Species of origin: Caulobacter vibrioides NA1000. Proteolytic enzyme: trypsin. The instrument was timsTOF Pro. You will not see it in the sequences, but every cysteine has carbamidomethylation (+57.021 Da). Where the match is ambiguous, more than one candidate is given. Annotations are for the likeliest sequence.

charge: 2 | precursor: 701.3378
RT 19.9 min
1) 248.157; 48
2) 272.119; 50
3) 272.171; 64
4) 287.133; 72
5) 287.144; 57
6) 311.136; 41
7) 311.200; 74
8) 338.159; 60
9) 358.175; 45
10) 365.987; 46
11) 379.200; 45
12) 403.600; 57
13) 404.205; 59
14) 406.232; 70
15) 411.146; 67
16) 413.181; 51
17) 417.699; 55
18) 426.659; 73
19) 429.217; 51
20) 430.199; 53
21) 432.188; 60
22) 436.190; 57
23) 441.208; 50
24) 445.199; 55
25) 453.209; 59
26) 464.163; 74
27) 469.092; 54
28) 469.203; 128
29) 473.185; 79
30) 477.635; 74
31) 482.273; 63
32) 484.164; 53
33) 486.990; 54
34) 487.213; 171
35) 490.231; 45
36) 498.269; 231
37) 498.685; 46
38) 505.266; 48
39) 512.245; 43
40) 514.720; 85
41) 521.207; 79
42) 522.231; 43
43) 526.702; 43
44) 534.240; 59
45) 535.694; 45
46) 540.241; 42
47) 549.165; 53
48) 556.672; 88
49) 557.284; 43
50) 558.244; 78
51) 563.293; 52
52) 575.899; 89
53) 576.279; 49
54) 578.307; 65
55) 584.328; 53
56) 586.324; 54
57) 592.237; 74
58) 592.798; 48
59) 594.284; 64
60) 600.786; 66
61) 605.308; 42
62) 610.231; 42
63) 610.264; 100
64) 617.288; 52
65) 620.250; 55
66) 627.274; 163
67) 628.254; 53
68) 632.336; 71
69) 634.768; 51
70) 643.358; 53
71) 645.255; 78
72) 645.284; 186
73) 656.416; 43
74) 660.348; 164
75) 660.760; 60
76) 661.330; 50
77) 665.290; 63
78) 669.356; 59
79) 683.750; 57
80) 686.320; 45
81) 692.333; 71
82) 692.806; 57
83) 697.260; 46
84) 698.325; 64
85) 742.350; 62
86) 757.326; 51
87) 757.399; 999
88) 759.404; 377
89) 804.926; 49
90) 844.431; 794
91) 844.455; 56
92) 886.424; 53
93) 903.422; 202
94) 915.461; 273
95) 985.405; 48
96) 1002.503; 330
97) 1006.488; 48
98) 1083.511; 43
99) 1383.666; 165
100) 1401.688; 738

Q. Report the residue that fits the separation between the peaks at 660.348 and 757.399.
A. The gap amounts to 97.051; the matching residue is proline (P) at residue mass 97.053.

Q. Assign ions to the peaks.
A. 563.293 [y5], 660.348 [y6 +P], 757.399 [y7 +P], 379.200 [y7^2], 844.431 [y8 +S], 915.461 [y9 +A], 1002.503 [y10 +S], 272.119 [b3 +AEA], 487.213 [b5 +QS], 558.244 [b6 +A], 645.284 [b7 +S], 742.350 [b8 +P], 592.798 [y12-NH3^2], 469.203 [b5-H2O], 540.241 [b6-H2O], 627.274 [b7-H2O], 628.254 [b7-NH3], 617.288 [a7], 692.333 [parent-H2O^2], 287.133 [int(AQS)], 358.175 [int(AQSA)]

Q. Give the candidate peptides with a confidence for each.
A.
1. AEAQSASPPPSFGR - 0.99

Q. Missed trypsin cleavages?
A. It has none.

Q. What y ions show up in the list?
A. y5, y6, y7, y8, y9 and y10.